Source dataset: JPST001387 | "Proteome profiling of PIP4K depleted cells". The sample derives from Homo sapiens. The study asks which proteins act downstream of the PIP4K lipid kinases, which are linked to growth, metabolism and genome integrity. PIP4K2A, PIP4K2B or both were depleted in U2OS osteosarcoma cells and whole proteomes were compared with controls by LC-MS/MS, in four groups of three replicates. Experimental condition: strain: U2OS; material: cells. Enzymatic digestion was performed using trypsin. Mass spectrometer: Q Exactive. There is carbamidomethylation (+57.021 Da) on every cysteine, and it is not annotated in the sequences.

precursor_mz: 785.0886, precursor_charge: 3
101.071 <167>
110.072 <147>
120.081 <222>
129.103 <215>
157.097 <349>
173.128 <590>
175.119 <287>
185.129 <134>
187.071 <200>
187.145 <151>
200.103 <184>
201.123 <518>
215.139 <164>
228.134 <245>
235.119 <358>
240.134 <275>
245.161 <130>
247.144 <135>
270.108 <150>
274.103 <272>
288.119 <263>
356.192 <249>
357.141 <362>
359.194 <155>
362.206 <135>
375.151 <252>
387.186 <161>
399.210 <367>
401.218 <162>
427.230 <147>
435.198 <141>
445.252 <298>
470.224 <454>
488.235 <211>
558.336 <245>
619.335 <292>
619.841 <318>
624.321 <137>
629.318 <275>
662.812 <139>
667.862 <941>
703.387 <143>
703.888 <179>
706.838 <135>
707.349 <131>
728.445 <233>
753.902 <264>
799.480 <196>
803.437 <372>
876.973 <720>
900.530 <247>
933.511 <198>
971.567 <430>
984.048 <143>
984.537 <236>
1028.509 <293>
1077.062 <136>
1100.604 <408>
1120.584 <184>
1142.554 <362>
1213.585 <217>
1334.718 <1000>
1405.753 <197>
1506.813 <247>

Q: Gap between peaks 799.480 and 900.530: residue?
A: The distance between the peaks is 101.050, which fits the residue mass of threonine (T), 101.048.

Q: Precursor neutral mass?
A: By the relation M = (m/z − 1.00728) × 3, M is 2352.244 Da.

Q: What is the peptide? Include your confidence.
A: ISGETIFVTAPHEATAGIIGVNR (confidence 99%)

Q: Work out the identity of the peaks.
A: y13 at 1334.718, y13^2 at 667.862, y17^2 at 876.973, a2 at 173.128, b2 at 201.123, b5-H2O at 470.224, y10 at 971.567, y11 at 1100.604, y16^2 at 803.437, internal-PH at 235.119, internal-GV at 157.097, y12^2 iso1 at 619.841, y4 at 445.252, y12^2 at 619.335, y1 at 175.119, b3-H2O at 240.134, internal-SGE at 274.103, y15^2 at 753.902, internal-GET at 288.119, internal-SGET at 375.151, y9 at 900.530, y15 at 1506.813, y5 at 558.336, y7 at 728.445, Imm-F at 120.081, internal-GV-CO at 129.103, b5 at 488.235, internal-GE at 187.071, y18^2 at 933.511, y14 at 1405.753, y8 at 799.480, y22^2 at 1120.584, y14^2 iso1 at 703.888, internal-TI at 215.139, b4 at 387.186, a4 at 359.194, internal-TI-CO at 187.145, internal-GET-H2O at 270.108, Imm-H at 110.072, y19^2 at 984.048, y14^2 at 703.387, internal-APHE at 435.198, y21^2 at 1077.062, internal-TIF at 362.206, internal-FV at 247.144

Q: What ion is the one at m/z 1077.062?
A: At m/z 1077.062: y21^2, corresponding to the last 21 residues (GETIFVTAPHEATAGIIGVNR), charge 2+.